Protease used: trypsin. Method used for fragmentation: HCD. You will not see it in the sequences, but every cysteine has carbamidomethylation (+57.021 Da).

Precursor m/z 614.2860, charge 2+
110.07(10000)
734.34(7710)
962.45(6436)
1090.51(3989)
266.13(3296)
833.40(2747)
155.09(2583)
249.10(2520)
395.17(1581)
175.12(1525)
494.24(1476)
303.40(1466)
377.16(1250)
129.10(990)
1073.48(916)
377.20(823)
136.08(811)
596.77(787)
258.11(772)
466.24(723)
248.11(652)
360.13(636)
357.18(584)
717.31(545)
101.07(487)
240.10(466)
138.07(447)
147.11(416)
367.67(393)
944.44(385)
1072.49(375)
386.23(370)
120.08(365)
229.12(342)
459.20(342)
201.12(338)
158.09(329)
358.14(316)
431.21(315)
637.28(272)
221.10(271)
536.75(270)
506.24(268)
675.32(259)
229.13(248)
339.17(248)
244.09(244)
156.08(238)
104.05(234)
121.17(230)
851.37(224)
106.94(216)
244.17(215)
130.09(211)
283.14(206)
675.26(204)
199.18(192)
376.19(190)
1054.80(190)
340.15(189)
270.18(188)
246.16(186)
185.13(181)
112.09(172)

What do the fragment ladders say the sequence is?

For the precursor at m/z 614.2860 in charge state 2+, the neutral mass is 1226.557 Da.

y series read C-terminus first; origin at water plus a proton (19.018):
y1 175.12: +156.10 = R
y2 246.16: +71.04 = A
y3 377.20: +131.04 = M
y4 506.24: +129.04 = E
y5 637.28: +131.04 = M
y6 734.34: +97.06 = P
y7 833.40: +99.06 = V
y8 962.45: +129.05 = E
y9 1090.51: +128.06 = Q
Interval from the last y ion to the full peptide (MH+): 137.05 = H

b ladder as read from the N-terminus, with a proton (1.007) as the base:
b2 266.13: +265.12 = possibly H + Q (order not shown)
b3 395.17: +129.04 = E
b4 494.24: +99.07 = V
b ion 851.37: +357.13 = an open gap
Whole peptide (MH+, less water) minus the last b ion: 358.18 = an open gap

This spectrum was matched to HQEVPMEMAR, which has a computed mass of 1226.554 Da.

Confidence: 0.99
Peak annotations: 175.12 y1, 246.16 y2, 377.20 y3, 506.24 y4, 637.28 y5, 734.34 y6, 367.67 y6++, 833.40 y7, 962.45 y8, 1090.51 y9, 266.13 b2, 395.17 b3, 494.24 b4, 851.37 b7, 158.09 y1-NH3, 229.13 y2-NH3, 717.31 y6-NH3, 944.44 y8-H2O, 1072.49 y9-H2O, 1073.48 y9-NH3, 536.75 y9-H2O++, 248.11 b2-H2O, 249.10 b2-NH3, 377.16 b3-H2O, 466.24 a4, 201.12 EV-CO internal, 229.12 EV internal, 240.10 QE-H2O internal, 258.11 QE internal, 339.17 QEV-H2O internal, 357.18 QEV internal, 358.14 PME internal, 101.07 Imm-Q, 104.05 Imm-M, 110.07 Imm-H, 112.09 Imm-R-NH3